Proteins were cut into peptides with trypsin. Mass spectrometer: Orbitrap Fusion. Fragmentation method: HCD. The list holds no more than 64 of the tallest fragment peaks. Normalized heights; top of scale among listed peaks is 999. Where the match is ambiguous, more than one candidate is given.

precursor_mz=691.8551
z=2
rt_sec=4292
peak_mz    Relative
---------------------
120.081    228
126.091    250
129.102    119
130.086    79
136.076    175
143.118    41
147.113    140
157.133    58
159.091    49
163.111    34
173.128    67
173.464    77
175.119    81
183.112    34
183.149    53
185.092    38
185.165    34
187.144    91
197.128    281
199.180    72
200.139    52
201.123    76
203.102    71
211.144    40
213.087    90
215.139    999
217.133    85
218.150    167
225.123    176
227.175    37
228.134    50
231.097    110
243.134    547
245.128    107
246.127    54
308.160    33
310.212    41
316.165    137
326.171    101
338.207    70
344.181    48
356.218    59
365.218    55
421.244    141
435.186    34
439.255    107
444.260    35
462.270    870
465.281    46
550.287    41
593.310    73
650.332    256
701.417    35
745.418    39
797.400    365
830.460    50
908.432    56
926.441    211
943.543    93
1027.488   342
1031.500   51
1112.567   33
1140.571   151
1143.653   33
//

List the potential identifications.
ELLTEFGMPFAK (99%)

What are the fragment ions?
215.139 a2, 462.270 y4, 243.134 b2, 797.400 y7, 1027.488 y9, 650.332 y6, 120.081 imm(F), 926.441 y8, 225.123 b2-18, 218.150 y2, 1140.571 y10, 147.113 y1, 316.165 internal PFA, 129.102 y1-18, 231.097 internal TE, 439.255 b4-18, 245.128 internal PF, 326.171 internal LTE-18, 213.087 internal TE-18, 217.133 internal PF-28, 130.086 y1-17, 201.123 y2-17, 593.310 y5, 199.180 internal LL-28, 203.102 internal TE-28, 338.207 b3-18, 356.218 b3, 908.432 y8-18, 365.218 y3, 200.139 y2-18, 344.181 internal LTE, 227.175 internal LL, 444.260 y4-18, 435.186 internal TEFG

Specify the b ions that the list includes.
b2 and b3.

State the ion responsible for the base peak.
The signal at m/z 215.139 is annotated a2: the first 2 residues (EL), charge 1+, minus CO.

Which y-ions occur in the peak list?
y1, y2, y3, y4, y5, y6, y7, y8, y9 and y10.

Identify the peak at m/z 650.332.
The peak at m/z 650.332 is assigned to y6, which represents the last 6 residues (GMPFAK), charge 1+.